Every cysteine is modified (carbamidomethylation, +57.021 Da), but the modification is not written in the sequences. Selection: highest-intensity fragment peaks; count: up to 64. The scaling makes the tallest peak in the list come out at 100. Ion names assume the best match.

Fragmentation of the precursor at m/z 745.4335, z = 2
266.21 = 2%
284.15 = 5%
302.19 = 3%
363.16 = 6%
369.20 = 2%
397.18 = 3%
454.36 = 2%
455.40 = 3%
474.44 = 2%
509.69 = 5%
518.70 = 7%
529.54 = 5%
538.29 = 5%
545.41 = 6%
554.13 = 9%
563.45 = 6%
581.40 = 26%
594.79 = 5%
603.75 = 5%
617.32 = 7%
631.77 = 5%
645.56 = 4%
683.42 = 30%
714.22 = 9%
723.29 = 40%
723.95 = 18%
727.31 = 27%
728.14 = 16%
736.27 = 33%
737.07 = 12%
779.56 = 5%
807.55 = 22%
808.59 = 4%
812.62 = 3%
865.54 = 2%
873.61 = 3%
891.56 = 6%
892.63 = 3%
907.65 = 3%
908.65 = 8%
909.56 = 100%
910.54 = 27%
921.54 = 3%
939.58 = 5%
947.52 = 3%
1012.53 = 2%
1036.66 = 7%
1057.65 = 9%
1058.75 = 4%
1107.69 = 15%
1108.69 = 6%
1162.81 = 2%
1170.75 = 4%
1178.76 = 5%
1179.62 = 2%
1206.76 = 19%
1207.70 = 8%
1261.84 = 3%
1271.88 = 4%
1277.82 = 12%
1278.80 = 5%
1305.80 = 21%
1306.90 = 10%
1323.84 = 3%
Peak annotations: 454.36 = y4, 683.42 = y7 +GTA, 812.62 = y8 +E, 909.56 = y9 +P, 455.40 = y9^2, 645.56 = y12^2 +TLR[+10.0083], 302.19 = b3 +SIT, 581.40 = b5 +LR[+10.0083], 807.55 = b7 +PE, 1036.66 = b10 +GTA, 1107.69 = b11 +A, 1206.76 = b12 +V, 1305.80 = b13 +V, 266.21 = y2-H2O, 891.56 = y9-H2O, 1057.65 = y10-H2O, 1170.75 = y11-H2O, 1271.88 = y12-H2O, 563.45 = b5-H2O, 947.52 = b9-H2O, 779.56 = a7, 1178.76 = a12, 1277.82 = a13, 736.27 = prec-H2O^2, 808.59 = b7 M+1, 910.54 = y9 M+1, 1058.75 = y10-H2O M+1, 1108.69 = b11 M+1, 1207.70 = b12 M+1, 1306.90 = b13 M+1
First choice: SITLR[+10.0083]PEGTAAVVR[+10.0083]
Conf.: confident
Monoisotopic mass: 1488.8527 Da; Error: -0.2 ppm; Bonds covered: 9 of 13; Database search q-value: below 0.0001; Taxon: Staphylococcus aureus

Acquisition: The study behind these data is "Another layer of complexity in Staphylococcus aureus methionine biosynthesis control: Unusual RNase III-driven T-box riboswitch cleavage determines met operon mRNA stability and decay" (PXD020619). Species of origin: Staphylococcus aureus subsp. aureus str. Newman. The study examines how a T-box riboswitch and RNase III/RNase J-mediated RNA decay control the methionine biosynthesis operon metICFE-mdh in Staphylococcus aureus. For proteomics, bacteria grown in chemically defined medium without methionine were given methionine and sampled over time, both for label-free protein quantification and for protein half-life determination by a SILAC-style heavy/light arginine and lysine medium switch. The sample: strain: Newman; material: cells; medium: chemically defined medium without methionine; treatment: methionine addition after methionine deprivation; dose: 10 mM methionine. Proteins were proteolysed with trypsin. MS2 resolution: low (0.5 m/z tolerance).